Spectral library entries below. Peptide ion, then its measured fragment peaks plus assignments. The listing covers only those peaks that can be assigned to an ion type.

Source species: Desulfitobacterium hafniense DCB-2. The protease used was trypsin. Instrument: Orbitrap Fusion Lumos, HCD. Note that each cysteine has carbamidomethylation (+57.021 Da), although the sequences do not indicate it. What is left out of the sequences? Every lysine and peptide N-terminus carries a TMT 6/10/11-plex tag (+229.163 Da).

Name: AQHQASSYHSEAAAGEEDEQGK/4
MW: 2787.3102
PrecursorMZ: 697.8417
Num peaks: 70
101.072 4 Imm-Q
102.056 14 Imm-E
110.072 19 Imm-H
141.067 4 internal-AS-H2O
159.078 4 internal-AS
187.073 8 internal-GE
199.073 4 internal-SE-H2O
217.084 7 internal-SE
217.154 3 y2²⁺
227.068 7 internal-ED-H2O
230.172 16 intact tag
245.079 7 internal-ED
283.669 4 b3²⁺
288.122 3 internal-SEA
301.209 4 b1
316.116 3 internal-GEE
347.698 16 b4²⁺
376.279 17 y1
383.217 11 b5²⁺
413.878 3 b9³⁺
417.727 3 b6-H2O²⁺
425.183 2 internal-HSEA
426.732 3 b6²⁺
429.270 11 b2
433.301 100 y2
442.887 4 b10³⁺
461.245 9 b7-H2O²⁺
470.249 7 b7²⁺
485.903 8 b11³⁺
509.582 13 b12³⁺
533.261 9 b13³⁺
538.335 4 a3
542.776 6 b8-H2O²⁺
543.350 4 y3-H2O
544.333 20 y3-NH3
561.360 33 y3
566.329 14 b3
575.948 3 b15³⁺
611.307 3 b9-H2O²⁺
620.312 22 b9²⁺
654.822 12 b10-H2O²⁺
663.828 16 b10²⁺
672.391 8 y4-H2O
673.380 2 y4-NH3
690.403 11 y4
694.389 6 b4
719.343 15 b11-H2O²⁺
728.350 34 b11²⁺
754.862 8 b12-H2O²⁺
763.868 35 b12²⁺
765.425 6 b5
788.405 4 y5-NH3
790.381 4 b13-H2O²⁺
799.387 32 b13²⁺
805.431 11 y5
834.905 16 b14²⁺
852.459 5 b6
854.413 4 b15-H2O²⁺
863.417 12 b15²⁺
921.484 5 b7-H2O
927.937 8 b16²⁺
934.476 4 y6
939.490 5 b7
992.460 3 b17²⁺
1049.975 5 b18²⁺
1074.560 9 a8
1084.544 9 b8-H2O
1102.555 21 b8
1114.492 5 b19²⁺
1239.615 5 b9
Assignment confidence: 0.99

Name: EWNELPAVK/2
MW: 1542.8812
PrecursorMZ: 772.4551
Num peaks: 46
141.103 2 internal-PA-CO
159.093 7 Imm-W
169.098 6 internal-PA
216.100 2 internal-NE-CO
230.172 67 intact tag
244.095 4 internal-NE
268.168 3 internal-PAV
282.183 1 internal-LPA
301.132 5 internal-WN
331.221 26 a1
357.180 3 internal-NEL
359.216 51 b1
359.252 1 y1-NH3
376.279 44 y1
412.165 1 internal-WNE-H2O
430.176 6 internal-WNE
475.348 19 y2
517.302 10 a2
545.297 18 b2
546.386 10 y3
625.428 2 y4-H2O
631.345 9 a3
642.314 1 b3-NH3
643.439 100 y4
659.341 31 b3
756.524 17 y5
760.389 42 a4
763.450 3 p-H2O²⁺
763.941 5 p-NH3²⁺
770.372 2 b4-H2O
788.384 97 b4
867.556 3 y6-H2O
873.474 17 a5
883.457 2 b5-H2O
884.443 3 b5-NH3
885.568 6 y6
901.469 50 b5
982.585 1 y7-NH3
998.522 6 b6
999.611 7 y7
1041.565 4 a7
1052.534 2 b7-NH3
1069.560 13 b7
1140.634 2 a8
1168.631 6 b8
1185.691 8 y8
Assignment confidence: 0.99

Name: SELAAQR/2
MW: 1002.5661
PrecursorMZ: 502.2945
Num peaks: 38
101.072 9 Imm-Q
112.088 10 Imm-R-NH3
115.088 6 internal-AA-CO
143.083 2 internal-AA
157.110 2 y1-H2O
158.094 17 y1-NH3
175.121 78 y1
200.105 9 internal-AQ
215.141 2 internal-EL-CO
230.172 39 intact tag
243.136 2 internal-EL
286.154 18 y2-NH3
289.210 7 a1
296.164 2 internal-ELA-H2O
303.180 6 y2
314.174 3 internal-ELA
317.205 12 b1
357.191 9 y3-NH3
374.217 6 y3
418.253 12 a2
445.256 12 y4
446.249 57 b2
493.289 8 p-H2O²⁺
493.784 4 p-NH3²⁺
531.339 13 a3
541.319 2 b3-H2O
558.340 26 y5
559.334 67 b3
602.376 12 a4
612.360 3 b4-H2O
630.371 100 b4
669.373 2 y6-H2O
673.413 10 a5
683.394 2 b5-H2O
687.384 14 y6
701.409 52 b5
801.472 5 a6
829.468 11 b6
Assignment confidence: 0.99